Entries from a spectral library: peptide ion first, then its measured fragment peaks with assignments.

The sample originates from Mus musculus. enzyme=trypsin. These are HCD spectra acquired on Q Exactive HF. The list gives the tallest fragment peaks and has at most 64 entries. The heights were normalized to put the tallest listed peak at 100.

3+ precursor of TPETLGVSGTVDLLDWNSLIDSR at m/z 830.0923
120.080	9	?
129.102	9	?
130.065	8	?
130.086	7	?
132.081	10	?
136.075	8	?
143.117	14	?
147.112	12	?
159.091	62	W immonium
171.112	10	a2
175.118	12	y1
185.164	10	?
199.107	6	b2
201.122	20	internal TV
227.100	8	internal PE
228.096	7	?
229.117	13	internal DL
230.112	9	?
242.149	10	?
258.106	7	?
258.141	9	internal GTV
262.149	100	y2
274.118	7	internal DW-CO
275.169	8	?
284.100	8	?
302.110	7	internal DW
310.138	8	b3-H2O
328.148	11	b3
342.201	7	internal DLL
343.197	8	?
377.175	29	y3
388.252	14	?
442.190	7	?
460.200	14	?
490.260	15	y4
497.282	8	?
516.315	8	?
524.270	7	b5-H2O
542.280	8	b5
565.806	7	?
603.344	13	y5
617.360	20	?
621.315	7	?
629.824	10	?
630.328	14	?
646.364	7	?
670.378	6	a7
679.862	9	?
680.360	15	b7-H2O
690.375	30	y6
698.368	21	b7
730.444	16	?
787.395	9	y7-NH3
804.417	35	y7
916.520	24	?
925.456	9	b10-H2O
973.473	7	y8-NH3
990.494	33	y8
1015.592	10	?
1088.502	6	y9-NH3
1105.520	40	y9
1129.680	8	?
1157.561	22	b12
1218.598	13	y10
Reliability: confident, 99%

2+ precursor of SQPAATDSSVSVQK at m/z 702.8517
129.102	14	y1-H2O
130.086	8	y1-NH3
136.062	23	?
140.071	10	?
141.102	36	?
147.113	11	y1
164.034	10	?
169.097	44	?
181.061	38	?
188.075	22	?
198.088	7	b2-H2O
203.103	12	?
213.087	18	?
216.098	58	b2
226.155	7	?
231.098	31	?
233.096	44	?
240.134	31	internal PAA
244.166	38	?
257.161	7	y2-H2O
258.146	12	y2-NH3
261.090	49	?
275.172	13	y2
284.124	13	?
323.173	9	?
341.183	8	internal PAAT
342.133	7	?
344.127	17	?
354.216	10	?
355.199	13	?
362.139	16	?
372.225	15	?
412.183	43	?
456.211	17	internal PAATD
461.271	22	y4
483.222	9	?
543.243	8	internal PAATDS
558.288	8	?
586.296	10	y12-H2O^2
594.766	7	?
595.308	39	y12^2
655.342	100	?
711.330	12	?
726.378	17	?
734.405	17	y7
798.365	7	?
813.410	29	?
849.431	11	y8
914.464	29	?
950.474	28	y9
1021.515	28	y10
1043.512	11	?
1092.556	17	y11
1144.555	11	?
1189.608	30	y12
Reliability: confident, 99%

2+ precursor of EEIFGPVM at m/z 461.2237
120.081	63	F immonium
127.087	7	?
129.103	6	?
130.050	7	?
130.065	6	?
132.081	3	?
133.032	32	?
136.076	8	?
143.082	7	?
143.118	3	?
147.077	6	?
149.045	12	?
150.059	60	y1
155.082	11	?
159.092	20	?
159.112	6	?
166.087	11	?
167.056	9	?
169.134	24	?
171.077	11	?
173.129	3	?
175.119	11	?
187.089	6	?
197.129	9	?
201.124	5	?
205.098	3	?
213.087	3	?
215.139	5	?
225.043	4	?
226.155	6	?
227.102	4	?
231.096	4	a2
233.165	8	?
241.082	7	b2-H2O
249.125	3	y2
254.150	6	internal GPV
259.092	18	b2
261.160	3	?
302.150	5	internal FGP
313.140	5	?
316.114	4	?
326.171	7	?
334.138	5	?
335.139	7	?
341.018	18	?
346.180	3	y3
354.166	10	b3-H2O
359.028	100	?
372.176	7	b3
373.222	5	?
427.278	4	?
429.089	22	?
429.207	4	?
455.273	6	?
463.182	9	?
474.284	5	?
501.231	4	b4-H2O
540.364	9	?
548.273	6	a5
558.254	4	b5-H2O
568.358	11	?
576.266	7	b5
621.352	10	?
726.445	4	?
Reliability: confident, 98%

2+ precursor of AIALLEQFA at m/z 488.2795
120.081	100	F immonium
129.066	3	?
130.050	2	?
133.086	2	?
143.118	3	?
147.076	1	?
157.133	28	a2
165.102	4	?
169.133	3	?
171.112	3	?
185.128	18	b2
197.128	13	?
199.181	2	internal LL-CO
200.103	6	?
201.087	6	?
211.144	2	?
215.140	1	internal LE-CO
218.114	1	?
225.197	1	?
227.176	2	internal LL
231.112	5	?
237.123	9	y2
240.097	4	internal EQ-H2O
241.082	1	?
243.134	7	internal LE
248.140	1	internal QF-CO
253.192	3	?
254.151	2	?
256.165	16	b3
258.106	4	internal EQ
276.134	5	internal QF
298.212	6	internal IAL
300.154	1	?
310.212	10	?
314.171	1	?
324.229	3	?
341.255	3	a4
347.172	3	y3-H2O
348.153	3	y3-NH3
365.182	1	y3
367.234	41	?
369.249	11	b4
371.192	3	internal LEQ
387.169	2	?
409.245	1	?
427.257	2	internal ALLE
452.325	5	?
454.340	1	a5
480.323	6	?
482.336	2	b5
498.295	3	?
555.313	1	?
609.359	4	?
610.370	1	?
611.377	1	b6
626.348	1	?
Reliability: confident, 99%